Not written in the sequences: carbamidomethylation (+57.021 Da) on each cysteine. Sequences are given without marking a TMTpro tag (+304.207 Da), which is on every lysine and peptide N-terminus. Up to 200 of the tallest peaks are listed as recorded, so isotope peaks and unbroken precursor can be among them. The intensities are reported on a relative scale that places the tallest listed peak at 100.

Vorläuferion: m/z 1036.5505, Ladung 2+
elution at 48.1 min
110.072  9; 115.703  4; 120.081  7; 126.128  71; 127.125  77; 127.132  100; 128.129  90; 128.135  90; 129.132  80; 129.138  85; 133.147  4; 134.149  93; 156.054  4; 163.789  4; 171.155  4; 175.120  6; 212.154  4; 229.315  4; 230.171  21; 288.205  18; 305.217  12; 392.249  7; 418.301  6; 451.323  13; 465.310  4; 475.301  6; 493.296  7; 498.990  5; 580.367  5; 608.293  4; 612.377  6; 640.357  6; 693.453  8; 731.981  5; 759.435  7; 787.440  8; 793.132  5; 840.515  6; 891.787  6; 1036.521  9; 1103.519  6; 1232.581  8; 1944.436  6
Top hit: STFFGGSDEFIEK
Probability: 99%
Other contenders: n/a
Theoretical neutral mass: 2071.0759 Da; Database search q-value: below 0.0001; Protein match: Sorting nexin-11 (Snx11, Q91WL6); Measured neutral mass: 2071.086 Da; Residues the ladder does not order: G5-D8
Annotated peaks: 451.323 [y1], 580.367 [y2], 693.453 [y3], 840.515 [y4], 392.249 [b1], 493.296 [b2], 640.357 [b3], 787.440 [b4], 1103.519 [b8], 1232.581 [b9], 465.310 [a2], 612.377 [a3], 759.435 [a4], 120.081 [imm. F], 305.217 [tag ion], 126.128 [tag reporter], 127.125 [tag reporter], 127.132 [tag reporter], 128.129 [tag reporter], 128.135 [tag reporter], 129.132 [tag reporter], 129.138 [tag reporter], 133.147 [tag reporter], 134.149 [tag reporter]

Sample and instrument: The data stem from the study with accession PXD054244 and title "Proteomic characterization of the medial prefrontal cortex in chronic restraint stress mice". The sample was taken from Mus musculus. Sample details: material: medial prefrontal cortex. Proteolytic enzyme: trypsin. Acquired on Orbitrap Fusion Lumos.